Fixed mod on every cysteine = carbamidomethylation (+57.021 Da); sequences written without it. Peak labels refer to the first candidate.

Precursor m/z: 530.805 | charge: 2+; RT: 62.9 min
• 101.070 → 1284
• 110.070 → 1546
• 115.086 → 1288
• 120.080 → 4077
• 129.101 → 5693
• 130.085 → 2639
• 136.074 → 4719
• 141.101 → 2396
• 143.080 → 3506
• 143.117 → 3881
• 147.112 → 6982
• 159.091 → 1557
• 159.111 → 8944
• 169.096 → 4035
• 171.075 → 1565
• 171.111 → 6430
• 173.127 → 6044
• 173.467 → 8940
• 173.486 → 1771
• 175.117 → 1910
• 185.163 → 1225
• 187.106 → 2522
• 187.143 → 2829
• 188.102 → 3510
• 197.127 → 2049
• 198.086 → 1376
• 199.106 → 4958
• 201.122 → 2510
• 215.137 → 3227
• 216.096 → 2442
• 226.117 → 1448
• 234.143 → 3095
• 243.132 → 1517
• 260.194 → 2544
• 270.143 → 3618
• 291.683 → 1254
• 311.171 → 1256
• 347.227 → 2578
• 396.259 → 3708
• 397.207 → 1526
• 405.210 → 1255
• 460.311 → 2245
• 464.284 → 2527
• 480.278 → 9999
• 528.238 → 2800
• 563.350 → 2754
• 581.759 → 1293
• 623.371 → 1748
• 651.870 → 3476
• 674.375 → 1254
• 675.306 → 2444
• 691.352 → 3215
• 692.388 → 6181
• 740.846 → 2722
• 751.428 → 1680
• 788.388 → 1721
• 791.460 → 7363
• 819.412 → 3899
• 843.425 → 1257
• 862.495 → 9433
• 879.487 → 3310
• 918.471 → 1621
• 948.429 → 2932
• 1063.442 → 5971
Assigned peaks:
ion	m/z
y1 +K	147.112
y2 +L	260.194
y4 +GF	464.284
y5 +V	563.350
y6 +E	692.388
y7 +V	791.460
y8 +A	862.495
y9++ +P	480.278
b2 +TP	199.106
b3 +A	270.143
y1-H2O	129.101
y1-NH3	130.085
y6-H2O	674.375
a2	171.111
internal PAVE	397.207
immonium F	120.080
Best hit: TPAVEVGFLK (0.99)
PTMs: none | Formula: C50H81N11O14 | Calculated mass: 1059.5964 Da | Matched intensity: 37% | Observed mass: 1059.595 Da

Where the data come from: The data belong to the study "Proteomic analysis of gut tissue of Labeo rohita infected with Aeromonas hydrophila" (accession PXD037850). organism=Labeo rohita. The sample: material: intestine tissue; treatment: vehicle (PBS injection); time: 48 hours post infection. Proteins were proteolysed with trypsin. Fragmentation was carried out by HCD, with Orbitrap Fusion as the instrument.